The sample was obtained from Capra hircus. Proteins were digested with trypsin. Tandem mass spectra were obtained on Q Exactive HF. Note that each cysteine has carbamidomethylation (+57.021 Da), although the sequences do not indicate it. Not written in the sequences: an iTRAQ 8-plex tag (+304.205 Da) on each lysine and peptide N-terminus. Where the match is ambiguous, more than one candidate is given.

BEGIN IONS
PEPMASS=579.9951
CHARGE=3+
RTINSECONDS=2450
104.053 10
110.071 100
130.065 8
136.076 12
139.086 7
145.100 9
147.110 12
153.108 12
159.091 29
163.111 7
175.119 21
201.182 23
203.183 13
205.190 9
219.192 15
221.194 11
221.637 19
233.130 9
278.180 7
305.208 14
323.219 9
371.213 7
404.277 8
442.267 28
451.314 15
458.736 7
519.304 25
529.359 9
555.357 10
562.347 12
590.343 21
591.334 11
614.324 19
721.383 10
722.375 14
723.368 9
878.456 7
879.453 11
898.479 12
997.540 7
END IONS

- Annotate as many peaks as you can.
  * 110.071 = H immonium
* 159.091 = W immonium
* 175.119 = y1
* 221.637 = b1++
* 278.180 = b2++
* 442.267 = b1
* 555.357 = b2
* 614.324 = y5
* 898.479 = y8
* 997.540 = y9

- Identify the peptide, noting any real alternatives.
  HLWVGNLPENVR
Confidence: 99%
Other possibilities: none

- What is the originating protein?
  Msx2-interacting protein (SPEN, A0A452G1G8), residues 7 to 18.

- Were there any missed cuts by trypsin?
  Zero missed sites.

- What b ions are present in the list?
  b1 and b2.